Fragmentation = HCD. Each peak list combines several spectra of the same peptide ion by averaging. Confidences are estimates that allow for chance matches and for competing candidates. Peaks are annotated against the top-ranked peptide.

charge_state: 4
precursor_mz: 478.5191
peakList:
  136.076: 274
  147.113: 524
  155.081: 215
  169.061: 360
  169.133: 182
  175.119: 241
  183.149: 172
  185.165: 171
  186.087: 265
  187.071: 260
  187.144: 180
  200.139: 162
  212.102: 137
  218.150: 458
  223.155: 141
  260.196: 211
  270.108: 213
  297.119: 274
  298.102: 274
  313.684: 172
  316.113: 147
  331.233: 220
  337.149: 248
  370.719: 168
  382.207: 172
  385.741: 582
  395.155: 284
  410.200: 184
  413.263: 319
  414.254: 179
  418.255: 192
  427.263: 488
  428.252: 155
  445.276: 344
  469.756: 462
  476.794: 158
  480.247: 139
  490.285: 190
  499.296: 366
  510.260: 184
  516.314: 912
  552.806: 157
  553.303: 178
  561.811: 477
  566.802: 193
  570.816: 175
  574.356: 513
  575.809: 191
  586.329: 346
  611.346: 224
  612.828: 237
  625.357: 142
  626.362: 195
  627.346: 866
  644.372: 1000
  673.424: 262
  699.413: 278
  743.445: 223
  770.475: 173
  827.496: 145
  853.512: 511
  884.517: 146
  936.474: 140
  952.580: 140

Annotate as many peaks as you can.
mz,ion
147.113,y1
169.061,b2-H2O
187.071,b2
200.139,y2-H2O
218.150,y2
298.102,b3-H2O
316.113,b3
331.233,y3
395.155,b4-H2O
427.263,y4-H2O
428.252,y4-NH3
445.276,y4
516.314,y5
575.809,b11-H2O^2
627.346,y6-NH3
644.372,y6
743.445,y7
936.474,b9-H2O

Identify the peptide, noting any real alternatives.
EGEPLKKGDTLVQANLAK
Posterior probability: 99%

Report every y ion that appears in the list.
y1, y2, y3, y4, y5, y6 and y7.

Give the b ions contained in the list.
b2 and b3.

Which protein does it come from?
Glutathione hydrolase proenzyme (ggt, P18956), residues 212 to 229.